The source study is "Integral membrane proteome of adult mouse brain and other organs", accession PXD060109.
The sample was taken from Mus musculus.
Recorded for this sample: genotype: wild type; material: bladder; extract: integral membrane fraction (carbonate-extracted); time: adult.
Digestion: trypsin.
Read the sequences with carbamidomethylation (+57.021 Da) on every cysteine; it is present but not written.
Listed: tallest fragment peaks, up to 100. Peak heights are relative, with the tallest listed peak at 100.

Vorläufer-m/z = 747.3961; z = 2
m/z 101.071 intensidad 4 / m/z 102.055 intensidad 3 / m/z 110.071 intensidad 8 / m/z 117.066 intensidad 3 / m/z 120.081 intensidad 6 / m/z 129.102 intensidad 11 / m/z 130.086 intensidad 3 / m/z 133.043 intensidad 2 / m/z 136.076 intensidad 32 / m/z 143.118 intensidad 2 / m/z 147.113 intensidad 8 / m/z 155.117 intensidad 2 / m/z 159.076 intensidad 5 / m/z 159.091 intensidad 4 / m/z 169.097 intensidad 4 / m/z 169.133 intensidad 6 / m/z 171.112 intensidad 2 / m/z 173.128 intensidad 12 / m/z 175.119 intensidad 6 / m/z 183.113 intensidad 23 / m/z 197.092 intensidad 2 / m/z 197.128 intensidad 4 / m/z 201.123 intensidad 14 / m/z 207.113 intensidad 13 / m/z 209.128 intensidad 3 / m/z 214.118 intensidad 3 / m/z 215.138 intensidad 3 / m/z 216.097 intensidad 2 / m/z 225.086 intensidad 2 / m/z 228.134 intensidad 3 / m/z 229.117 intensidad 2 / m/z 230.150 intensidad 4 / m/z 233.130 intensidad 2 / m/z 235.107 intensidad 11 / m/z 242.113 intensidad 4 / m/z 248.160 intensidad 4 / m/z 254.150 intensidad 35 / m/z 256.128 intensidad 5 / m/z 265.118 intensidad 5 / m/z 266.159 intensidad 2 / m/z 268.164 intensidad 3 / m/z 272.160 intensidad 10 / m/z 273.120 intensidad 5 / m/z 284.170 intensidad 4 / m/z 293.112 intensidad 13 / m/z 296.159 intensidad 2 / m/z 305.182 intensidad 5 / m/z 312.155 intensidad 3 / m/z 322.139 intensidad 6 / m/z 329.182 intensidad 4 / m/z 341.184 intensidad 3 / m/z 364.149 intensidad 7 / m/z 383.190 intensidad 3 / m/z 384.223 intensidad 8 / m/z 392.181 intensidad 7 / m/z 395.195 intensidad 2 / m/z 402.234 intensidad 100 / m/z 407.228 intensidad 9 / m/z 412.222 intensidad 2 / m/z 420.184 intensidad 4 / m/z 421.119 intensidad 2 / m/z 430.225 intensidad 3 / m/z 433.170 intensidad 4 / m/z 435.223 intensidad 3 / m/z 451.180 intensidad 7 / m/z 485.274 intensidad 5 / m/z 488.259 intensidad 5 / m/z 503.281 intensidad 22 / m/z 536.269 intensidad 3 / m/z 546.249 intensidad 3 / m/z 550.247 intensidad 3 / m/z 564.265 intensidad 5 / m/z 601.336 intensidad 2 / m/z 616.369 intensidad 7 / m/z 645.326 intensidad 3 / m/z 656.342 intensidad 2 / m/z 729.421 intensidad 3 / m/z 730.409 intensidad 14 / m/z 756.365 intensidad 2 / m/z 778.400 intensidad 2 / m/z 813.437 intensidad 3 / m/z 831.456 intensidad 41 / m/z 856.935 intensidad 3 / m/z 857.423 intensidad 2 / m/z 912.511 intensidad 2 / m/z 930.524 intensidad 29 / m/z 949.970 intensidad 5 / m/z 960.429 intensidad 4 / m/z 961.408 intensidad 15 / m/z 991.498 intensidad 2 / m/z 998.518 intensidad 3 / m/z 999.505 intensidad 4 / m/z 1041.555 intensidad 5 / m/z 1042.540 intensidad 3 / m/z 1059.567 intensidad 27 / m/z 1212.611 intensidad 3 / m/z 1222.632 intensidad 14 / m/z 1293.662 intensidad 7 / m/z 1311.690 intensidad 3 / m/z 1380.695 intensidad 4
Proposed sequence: LSAYQ(+0.98)VTNLTPGTK - 0.99
Calculated mass: 1492.7773 Da; Explained intensity: 76%; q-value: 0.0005; Species: Mus musculus; Stretches of unproven order: none
Explained peaks:
y(1)-H2O+ 129.10
y(1)-NH3+ 130.09
imm Y 136.08
y(1)+ 147.11
internal SA 159.08
a(2)+ 173.13
b(2)-H2O+ 183.11
internal LT-H2O 197.13
b(2)+ 201.12
internal AY-CO 207.11
internal LT 215.14
internal TN 216.10
internal NL 228.13
internal Q(+0.98)V 229.12
y(2)-H2O+ 230.15
internal AY 235.11
y(2)+ 248.16
b(3)-H2O+ 254.15
internal TPG 256.13
internal YQ(+0.98)-CO 265.12
b(3)+ 272.16
internal YQ(+0.98) 293.11
y(3)+ 305.18
internal SAY 322.14
internal TNL 329.18
internal AYQ(+0.98) 364.15
y(4)-H2O+ 384.22
internal YQ(+0.98)V 392.18
y(4)+ 402.23
y(8)-H2O++ 407.23
b(4)+ 435.22
internal SAYQ(+0.98) 451.18
y(5)-H2O+ 485.27
y(5)+ 503.28
a(5)+ 536.27
b(5)+ 564.27
y(6)+ 616.37
b(6)-H2O+ 645.33
y(7)+ 730.41
y(8)+ 831.46
y(9)-H2O+ 912.51
y(9)+ 930.52
y(10)-H2O+ 1041.56
y(10)-NH3+ 1042.54
y(10)+ 1059.57
y(11)+ 1222.63
y(12)+ 1293.66
y(13)+ 1380.70